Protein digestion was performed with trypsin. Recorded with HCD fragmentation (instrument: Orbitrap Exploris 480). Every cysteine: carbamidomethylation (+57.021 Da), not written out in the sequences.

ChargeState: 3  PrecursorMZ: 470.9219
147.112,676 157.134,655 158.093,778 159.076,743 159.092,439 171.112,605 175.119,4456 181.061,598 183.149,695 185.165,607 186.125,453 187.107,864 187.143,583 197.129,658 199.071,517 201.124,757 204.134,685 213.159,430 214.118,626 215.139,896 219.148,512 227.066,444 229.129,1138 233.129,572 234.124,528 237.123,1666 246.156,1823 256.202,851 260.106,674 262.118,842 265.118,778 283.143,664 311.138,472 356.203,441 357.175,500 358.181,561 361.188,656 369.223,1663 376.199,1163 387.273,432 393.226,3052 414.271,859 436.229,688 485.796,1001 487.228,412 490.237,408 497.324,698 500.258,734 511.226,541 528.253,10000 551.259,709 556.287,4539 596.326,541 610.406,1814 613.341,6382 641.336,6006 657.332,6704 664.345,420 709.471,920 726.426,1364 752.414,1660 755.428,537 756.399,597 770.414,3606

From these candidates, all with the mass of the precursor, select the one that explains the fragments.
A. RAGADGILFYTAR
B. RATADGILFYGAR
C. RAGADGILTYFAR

(C)
Looking at matched b and y ions, we get 7 for A, 2 for B and 9 for C.

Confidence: 0.99
Matched peaks:
b(6)	528.253
y(5)	657.332
a(7)	613.341
b(7)	641.336
y(4)	556.287
y(1)	175.119
y(6)	770.414
y(3)	393.226
y(2)	246.156
internal TY-CO	237.123
y(6)-H2O	752.414
y(3)-NH3	376.199
y(2)-NH3	229.129
internal LT	215.139
internal TY	265.118
y(1)-NH3	158.093
a(6)	500.258
internal YF-CO	283.143
internal LT-H2O	197.129
internal GI	171.112
internal LT-CO	187.143
b(6)-NH3	511.226
internal ADGI	357.175
internal YF	311.138
b(4)	356.203